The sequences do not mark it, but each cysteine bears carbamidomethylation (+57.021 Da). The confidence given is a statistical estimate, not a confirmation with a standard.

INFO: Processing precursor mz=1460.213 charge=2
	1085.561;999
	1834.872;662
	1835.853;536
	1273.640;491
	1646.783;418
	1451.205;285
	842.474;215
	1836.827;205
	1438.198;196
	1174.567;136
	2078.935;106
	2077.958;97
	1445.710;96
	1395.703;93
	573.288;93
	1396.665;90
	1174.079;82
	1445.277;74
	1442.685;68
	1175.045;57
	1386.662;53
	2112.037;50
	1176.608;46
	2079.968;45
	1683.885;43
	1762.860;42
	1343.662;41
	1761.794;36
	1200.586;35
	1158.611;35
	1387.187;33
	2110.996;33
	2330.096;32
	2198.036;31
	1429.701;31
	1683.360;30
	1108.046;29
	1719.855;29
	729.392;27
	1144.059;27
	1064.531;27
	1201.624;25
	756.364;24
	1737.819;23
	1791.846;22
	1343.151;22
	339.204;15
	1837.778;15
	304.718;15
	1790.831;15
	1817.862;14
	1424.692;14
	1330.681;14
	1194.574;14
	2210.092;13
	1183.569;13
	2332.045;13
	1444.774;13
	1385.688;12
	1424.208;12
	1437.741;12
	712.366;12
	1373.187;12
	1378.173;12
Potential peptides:
* ATATSTTASPLRDGFGGQDGGELRPLQSE	0.99
PTMs: none
Formula: C121H195N37O47
Theoretical neutral mass: 2918.4006 Da
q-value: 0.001
From protein: Prolyl hydroxylase EGLN2 (EGLN2, Q96KS0)
Position in protein: 66-94
Species: Homo sapiens
Measured neutral mass: 2918.411 Da
Cleavage: one end was not made by the enzyme
Stretches of unproven order: T2-A8, P10-R12, G17-Q18, G20-E22, P25-Q27
Ion assignments:
	1085.561;999 "y10"
	1834.872;662 "b19"
	1835.853;536 "n/a"
	1273.640;491 "b13"
	1646.783;418 "y16"
	1451.205;285 "p-H2O^2"
	842.474;215 "y7"
	1836.827;205 "n/a"
	1438.198;196 "n/a"
	1174.567;136 "n/a"
	2078.935;106 "n/a"
	2077.958;97 "b22"
	1445.710;96 "n/a"
	1395.703;93 "n/a"
	573.288;93 "y5"
	1396.665;90 "n/a"
	1174.079;82 "b24^2"
	1445.277;74 "n/a"
	1442.685;68 "y14"
	1175.045;57 "n/a"
	1386.662;53 "b28^2"
	2112.037;50 "n/a"
	1176.608;46 "n/a"
	2079.968;45 "n/a"
	1683.885;43 "n/a"
	1762.860;42 "n/a"
	1343.662;41 "b27^2+i"
	1761.794;36 "y17"
	1200.586;35 "y11"
	1158.611;35 "b12"
	1387.187;33 "n/a"
	2110.996;33 "y20-NH3"
	2330.096;32 "b24-NH3"
	2198.036;31 "y21-NH3"
	1429.701;31 "n/a"
	1683.360;30 "n/a"
	1108.046;29 "y21^2"
	1719.855;29 "b18"
	729.392;27 "y6"
	1144.059;27 "n/a"
	1064.531;27 "y20^2"
	1201.624;25 "n/a"
	756.364;24 "n/a"
	1737.819;23 "n/a"
	1791.846;22 "n/a"
	1343.151;22 "b27^2"
	339.204;15 "int(PLQ)"
	1837.778;15 "n/a"
	304.718;15 "n/a"
	1790.831;15 "n/a"
	1817.862;14 "b19-NH3"
	1424.692;14 "y28^2"
	1330.681;14 "b14"
	1194.574;14 "n/a"
	2210.092;13 "n/a"
	1183.569;13 "y11-NH3"
	2332.045;13 "n/a"
	1444.774;13 "n/a"
	1385.688;12 "y13"
	1424.208;12 "n/a"
	1437.741;12 "n/a"
	712.366;12 "y6-NH3"
	1373.187;12 "n/a"
	1378.173;12 "b28-NH3^2"

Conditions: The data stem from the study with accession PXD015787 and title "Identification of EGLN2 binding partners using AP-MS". Biological source: Homo sapiens. Conditions of this sample: material: cell lysate GST pull-down; extract: GST affinity purification, tryptic peptides. Proteins were subjected to digestion with trypsin. For these measurements the instrument was Q Exactive and fragmentation was done by HCD.